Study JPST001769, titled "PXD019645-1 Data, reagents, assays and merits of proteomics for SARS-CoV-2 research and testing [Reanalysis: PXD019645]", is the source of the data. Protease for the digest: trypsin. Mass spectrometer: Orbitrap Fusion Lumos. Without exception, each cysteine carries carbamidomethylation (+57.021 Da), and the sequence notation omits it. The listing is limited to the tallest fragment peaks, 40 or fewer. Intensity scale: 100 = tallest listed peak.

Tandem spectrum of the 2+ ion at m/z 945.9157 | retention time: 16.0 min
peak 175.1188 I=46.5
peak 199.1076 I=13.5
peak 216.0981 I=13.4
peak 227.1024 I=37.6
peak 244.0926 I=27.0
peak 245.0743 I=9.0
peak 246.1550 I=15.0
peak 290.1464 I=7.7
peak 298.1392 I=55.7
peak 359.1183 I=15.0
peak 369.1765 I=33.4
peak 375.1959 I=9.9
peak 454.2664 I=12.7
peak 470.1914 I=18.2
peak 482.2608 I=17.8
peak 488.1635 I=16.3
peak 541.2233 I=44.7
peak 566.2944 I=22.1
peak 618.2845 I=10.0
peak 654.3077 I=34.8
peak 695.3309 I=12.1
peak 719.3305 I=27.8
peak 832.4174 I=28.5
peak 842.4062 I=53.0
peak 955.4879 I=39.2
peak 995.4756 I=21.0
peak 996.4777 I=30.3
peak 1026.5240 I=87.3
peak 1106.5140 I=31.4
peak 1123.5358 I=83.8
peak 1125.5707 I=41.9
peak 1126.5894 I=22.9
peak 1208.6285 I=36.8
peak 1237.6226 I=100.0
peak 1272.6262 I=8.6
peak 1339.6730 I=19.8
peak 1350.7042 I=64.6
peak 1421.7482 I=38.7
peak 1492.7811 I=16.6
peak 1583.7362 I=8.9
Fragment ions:
175.1188 → y1 +R
290.1464 → y2 +D
566.2944 → y4 +YI
695.3309 → y5 +E
842.4062 → y6 +F
955.4879 → y7 +I
1026.5240 → y8 +A
1272.6262 → y10 +M[Oxidation]V
244.0926 → b2 +NE
359.1183 → b3 +D
488.1635 → b4 +E
1208.6285 → y10-CH4SO
1339.6730 → y11-CH4SO
1583.7362 → y13-CH4SO
216.0981 → a2
Likeliest peptide: NEDEMM[Oxidation]VAIFEYIDR [98%]
Modifications: oxidation on M6
Mass error: -0.4 ppm
Intensity explained: 34%
Neutral mass: 1889.817 Da
Residues the ladder does not order: N1-E2, M6-V7, Y12-I13